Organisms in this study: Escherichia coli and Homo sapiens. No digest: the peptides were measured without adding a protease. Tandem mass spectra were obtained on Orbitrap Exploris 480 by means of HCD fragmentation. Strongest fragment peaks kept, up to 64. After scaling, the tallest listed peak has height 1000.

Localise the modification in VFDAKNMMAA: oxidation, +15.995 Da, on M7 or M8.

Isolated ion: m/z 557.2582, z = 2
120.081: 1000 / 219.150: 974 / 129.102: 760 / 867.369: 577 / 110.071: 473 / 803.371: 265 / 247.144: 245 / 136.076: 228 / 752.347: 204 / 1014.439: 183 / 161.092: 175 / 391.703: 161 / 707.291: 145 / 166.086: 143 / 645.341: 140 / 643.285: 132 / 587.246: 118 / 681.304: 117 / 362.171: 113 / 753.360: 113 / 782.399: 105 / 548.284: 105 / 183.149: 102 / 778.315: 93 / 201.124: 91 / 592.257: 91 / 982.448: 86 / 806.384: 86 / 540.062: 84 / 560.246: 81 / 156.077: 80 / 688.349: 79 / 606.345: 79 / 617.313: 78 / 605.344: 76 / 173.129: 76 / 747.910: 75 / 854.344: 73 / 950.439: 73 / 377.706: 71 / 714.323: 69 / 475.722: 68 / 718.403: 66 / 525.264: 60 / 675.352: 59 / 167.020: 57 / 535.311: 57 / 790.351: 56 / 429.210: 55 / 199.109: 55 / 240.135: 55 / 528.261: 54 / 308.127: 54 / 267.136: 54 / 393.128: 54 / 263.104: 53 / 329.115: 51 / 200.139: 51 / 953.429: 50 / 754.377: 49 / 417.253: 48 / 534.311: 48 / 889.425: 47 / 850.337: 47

When tested against y3 at 308.127 and b7 at 806.384, the placement at M8 holds and the placement at M7 does not. Site: M8. Peptide: VFDAKNMM[+15.9949]AA.

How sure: 98%
Peak assignments: 120.081 is imm. F | 161.092 is y2 | 200.139 is int AK | 219.150 is a2 | 247.144 is b2 | 263.104 is int FD | 308.127 is y3 | 362.171 is b3 | 393.128 is int NMM[+15.9949] | 429.210 is int DAKN | 675.352 is b6 | 681.304 is y6 | 688.349 is y7-CH4SO | 752.347 is y7 | 803.371 is y8-CH4SO | 806.384 is b7 | 850.337 is y8-NH3 | 867.369 is y8 | 889.425 is b8-CH4SO | 950.439 is y9-CH4SO | 953.429 is b8 | 1014.439 is y9